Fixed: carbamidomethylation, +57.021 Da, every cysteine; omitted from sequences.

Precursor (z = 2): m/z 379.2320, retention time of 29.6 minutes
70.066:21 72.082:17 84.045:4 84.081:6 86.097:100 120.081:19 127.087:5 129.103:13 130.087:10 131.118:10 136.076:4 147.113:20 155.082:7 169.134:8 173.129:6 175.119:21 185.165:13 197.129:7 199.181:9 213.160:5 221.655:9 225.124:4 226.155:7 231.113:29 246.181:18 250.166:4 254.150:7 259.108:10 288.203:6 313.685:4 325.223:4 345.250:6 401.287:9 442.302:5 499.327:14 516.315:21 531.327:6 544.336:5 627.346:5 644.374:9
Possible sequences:
* IAGDILR [0.90]
* LAGVELR [0.05]
More than one peptide fits the precursor and some of the fragments.
Calculated monoisotopic mass: 756.4494 Da
Mass error: +0.1 ppm
Explained intensity: 36%
Cleavages seen: 5 of 6
Source protein: ATP/GTP binding protein (FRAAL1710, Q0RQ14)
Residues: 42-48
Peak labels, assuming the first: 86.097: L/I immonium, 516.315: y4+, 175.119: y1+, 644.374: y6+, 401.287: y3+, 288.203: y2+, 627.346: y6-NH3+, 313.685: y6-H2O++

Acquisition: Derived from Frankia alni ACN14a. Sample details: strain: ACN14a. Proteins were cut into peptides with trypsin. Analysis was carried out on Q Exactive.